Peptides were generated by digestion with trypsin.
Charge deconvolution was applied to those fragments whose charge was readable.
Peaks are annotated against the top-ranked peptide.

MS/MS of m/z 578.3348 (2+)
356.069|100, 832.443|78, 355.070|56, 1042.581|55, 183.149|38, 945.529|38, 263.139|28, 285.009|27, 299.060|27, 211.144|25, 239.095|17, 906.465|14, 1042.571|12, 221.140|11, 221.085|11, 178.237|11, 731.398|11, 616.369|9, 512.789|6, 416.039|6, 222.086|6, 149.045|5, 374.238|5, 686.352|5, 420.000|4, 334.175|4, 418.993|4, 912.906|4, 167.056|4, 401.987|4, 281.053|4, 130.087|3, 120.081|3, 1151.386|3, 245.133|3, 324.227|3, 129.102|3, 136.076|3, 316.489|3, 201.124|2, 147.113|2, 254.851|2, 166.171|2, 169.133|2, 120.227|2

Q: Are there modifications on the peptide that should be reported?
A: No modification to report.

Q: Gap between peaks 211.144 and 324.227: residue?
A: For a gap of 113.083, the match is leucine or isoleucine (L/I), with residue mass 113.084.

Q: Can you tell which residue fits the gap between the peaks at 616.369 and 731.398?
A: Observed 115.029, residue mass 115.027, matched to aspartate (D).

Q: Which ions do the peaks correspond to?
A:
147.113 y1 +K
374.238 y3 +NL
616.369 y5 +LE
731.398 y6 +D
832.443 y7 +T
945.529 y8 +I
1042.581 y9 +P
211.144 b2 +LP
324.227 b3 +I
129.102 y1-H2O
130.087 y1-NH3
512.789 y9-H2O++
183.149 a2

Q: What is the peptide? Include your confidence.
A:
* LPITDLENLK - almost certain, 99%

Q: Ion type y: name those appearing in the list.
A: y1, y3, y5, y6, y7, y8 and y9.

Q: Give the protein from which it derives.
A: Uncharacterized protein LOC113498792 (LOC113498792, A0A7E5W275, Trichoplusia ni), residues 263 to 272.